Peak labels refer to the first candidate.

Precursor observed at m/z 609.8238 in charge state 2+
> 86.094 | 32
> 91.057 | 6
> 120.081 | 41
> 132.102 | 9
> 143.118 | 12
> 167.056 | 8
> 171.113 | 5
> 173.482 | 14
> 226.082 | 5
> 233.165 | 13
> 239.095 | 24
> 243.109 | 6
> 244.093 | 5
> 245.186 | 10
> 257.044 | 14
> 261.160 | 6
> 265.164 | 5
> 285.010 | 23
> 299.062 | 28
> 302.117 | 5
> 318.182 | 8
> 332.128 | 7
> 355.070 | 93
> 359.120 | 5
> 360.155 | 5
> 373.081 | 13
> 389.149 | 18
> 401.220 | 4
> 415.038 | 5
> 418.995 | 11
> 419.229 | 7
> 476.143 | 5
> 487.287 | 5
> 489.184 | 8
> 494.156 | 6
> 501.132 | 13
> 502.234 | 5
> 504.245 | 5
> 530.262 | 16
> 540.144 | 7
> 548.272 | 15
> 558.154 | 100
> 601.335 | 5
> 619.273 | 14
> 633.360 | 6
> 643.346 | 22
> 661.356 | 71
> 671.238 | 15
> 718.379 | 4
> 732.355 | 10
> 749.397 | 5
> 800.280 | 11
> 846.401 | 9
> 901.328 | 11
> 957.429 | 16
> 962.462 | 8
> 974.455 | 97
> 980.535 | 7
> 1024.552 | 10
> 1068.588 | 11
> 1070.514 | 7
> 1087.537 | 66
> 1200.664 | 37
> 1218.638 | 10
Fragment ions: y1 = 132.102; y2 = 245.186; y4 = 487.287; b2 = 261.160; b4 = 504.245; b5 = 619.273; b6 = 732.355; b7 = 846.401; b8 = 974.455; b9 = 1087.537; b8-NH3 = 957.429; b9-NH3 = 1070.514; a2 = 233.165; p = 1218.638; internal NED = 359.120; imm. L/I = 86.094; imm. F = 120.081
Match: FLNEDLNQLI, 0.99
Mods: none
Elemental formula: C55H87N13O18
Calculated monoisotopic mass: 1217.6292 Da
Precursor error: +3.2 ppm
Intensity explained: 33%
Taxon: Homo sapiens
Precursor neutral mass: 1217.633 Da
Residues whose order the peaks leave open: F1-L2, N3-E4

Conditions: The material is from Homo sapiens. Experimental condition: run type: fraction series; strain: SK-N-MC expressing HLA-A*02:01; material: cells; health: Ewing sarcoma; treatment: untreated; extract: HLA class I peptides (bb7.2 immunoprecipitation); fraction: 3. Take into account that no protease digestion was applied to these peptides. Data were collected on Orbitrap Fusion.